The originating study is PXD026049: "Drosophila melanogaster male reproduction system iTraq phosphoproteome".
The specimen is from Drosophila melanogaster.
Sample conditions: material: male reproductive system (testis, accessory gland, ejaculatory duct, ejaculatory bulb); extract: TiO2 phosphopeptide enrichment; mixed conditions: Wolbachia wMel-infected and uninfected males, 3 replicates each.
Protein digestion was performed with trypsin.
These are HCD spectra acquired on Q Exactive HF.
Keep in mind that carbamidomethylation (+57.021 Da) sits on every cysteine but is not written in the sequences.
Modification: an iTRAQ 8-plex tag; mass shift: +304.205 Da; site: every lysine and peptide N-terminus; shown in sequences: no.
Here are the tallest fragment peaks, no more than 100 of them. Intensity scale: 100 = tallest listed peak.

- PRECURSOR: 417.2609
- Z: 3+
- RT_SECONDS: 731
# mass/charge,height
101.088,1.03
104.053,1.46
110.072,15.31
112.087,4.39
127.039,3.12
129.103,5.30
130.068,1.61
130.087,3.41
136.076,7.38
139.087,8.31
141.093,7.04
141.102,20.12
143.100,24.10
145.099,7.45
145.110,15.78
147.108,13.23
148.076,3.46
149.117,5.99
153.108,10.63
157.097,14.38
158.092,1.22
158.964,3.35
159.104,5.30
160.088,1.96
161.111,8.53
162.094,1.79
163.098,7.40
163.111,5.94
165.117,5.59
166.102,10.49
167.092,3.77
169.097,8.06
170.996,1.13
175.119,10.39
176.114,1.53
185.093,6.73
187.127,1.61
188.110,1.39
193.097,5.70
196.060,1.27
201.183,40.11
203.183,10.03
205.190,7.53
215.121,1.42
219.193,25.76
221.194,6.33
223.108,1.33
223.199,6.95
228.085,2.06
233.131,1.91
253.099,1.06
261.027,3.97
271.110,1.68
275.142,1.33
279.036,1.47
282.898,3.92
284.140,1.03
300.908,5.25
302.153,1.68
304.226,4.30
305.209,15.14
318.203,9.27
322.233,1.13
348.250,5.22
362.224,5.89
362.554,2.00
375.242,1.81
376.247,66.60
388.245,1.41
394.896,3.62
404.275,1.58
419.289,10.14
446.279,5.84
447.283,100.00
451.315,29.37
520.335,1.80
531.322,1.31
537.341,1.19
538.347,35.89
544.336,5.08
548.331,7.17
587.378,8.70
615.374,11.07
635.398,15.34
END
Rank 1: AAPAPSK
Match probability: 99%
Formula: C42[13C]14H96N14[15N]2O15
Theoretical neutral mass: 1248.7651 Da
Cleavages seen: 6 of 6
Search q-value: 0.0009
From protein: Large ribosomal subunit protein eL22 (RpL22, P50887)
Protein's organism: Drosophila melanogaster
Residues whose order the peaks leave open: none
Assignments:
- tag ion, 305.209
- y3++, 318.203
- a1+, 348.250
- b1+, 376.247
- a2+, 419.289
- b2+, 447.283
- y1+, 451.315
- y2-H2O+, 520.335
- y2+, 538.347
- b3+, 544.336
- a4+, 587.378
- b4+, 615.374
- y3+, 635.398